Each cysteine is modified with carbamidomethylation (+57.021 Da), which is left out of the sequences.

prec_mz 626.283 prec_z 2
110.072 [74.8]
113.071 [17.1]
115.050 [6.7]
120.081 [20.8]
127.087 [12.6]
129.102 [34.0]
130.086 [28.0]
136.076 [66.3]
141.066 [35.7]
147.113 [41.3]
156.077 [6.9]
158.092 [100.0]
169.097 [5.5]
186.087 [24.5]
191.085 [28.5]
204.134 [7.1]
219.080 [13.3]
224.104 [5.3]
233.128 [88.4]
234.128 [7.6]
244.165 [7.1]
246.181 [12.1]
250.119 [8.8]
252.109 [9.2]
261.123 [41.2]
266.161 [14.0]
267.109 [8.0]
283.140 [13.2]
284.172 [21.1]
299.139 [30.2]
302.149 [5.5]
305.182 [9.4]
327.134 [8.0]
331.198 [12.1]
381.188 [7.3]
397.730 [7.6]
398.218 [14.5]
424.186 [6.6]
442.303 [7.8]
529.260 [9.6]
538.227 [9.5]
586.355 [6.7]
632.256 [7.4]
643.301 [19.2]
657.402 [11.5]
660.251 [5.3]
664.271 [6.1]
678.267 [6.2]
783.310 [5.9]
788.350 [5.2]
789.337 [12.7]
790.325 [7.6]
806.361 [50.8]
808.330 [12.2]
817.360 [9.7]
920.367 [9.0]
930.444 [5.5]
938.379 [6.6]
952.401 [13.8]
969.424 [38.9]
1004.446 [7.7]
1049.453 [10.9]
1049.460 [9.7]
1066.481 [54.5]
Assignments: 110.072 (imm H) | 129.102 (y1-18) | 130.086 (y1-17) | 136.076 (imm Y) | 147.113 (y1) | 158.092 (a2) | 169.097 (internal AP) | 186.087 (b2) | 233.128 (internal PY-28) | 252.109 (internal NH) | 261.123 (internal PY) | 266.161 (y2-18) | 283.140 (b3) | 284.172 (y2) | 299.139 (internal YY-28) | 327.134 (internal YY) | 381.188 (y3-17) | 398.218 (y3) | 424.186 (internal PYY) | 529.260 (y4) | 538.227 (internal PYYN) | 643.301 (y5) | 783.310 (internal PYYNMN) | 789.337 (y6-17) | 806.361 (y6) | 952.401 (y7-17) | 969.424 (y7) | 1049.453 (y8-17) | 1066.481 (y8)
Possible sequences: {"NAPYYNMNHK": 0.99}
Molecular formula: C55H78N16O16S
Calculated mass: 1250.5502 Da
Bonds covered: 8 of 9
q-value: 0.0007
Measured neutral mass: 1250.551 Da
Order taken from the database: N1-A2

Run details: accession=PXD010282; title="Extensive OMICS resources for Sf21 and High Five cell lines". Species in the dataset: Spodoptera frugiperda and Trichoplusia ni. Conditions of this sample: strain: Sf21; material: cells; extract: tryptic peptides, high pH reversed-phase prefractionated; method: MaxQuant Andromeda peak list, HCD FTMS. Proteins were proteolysed with trypsin. These are deconvoluted peaks, so an ion of higher charge, the precursor included, can appear at its 1+ m/z.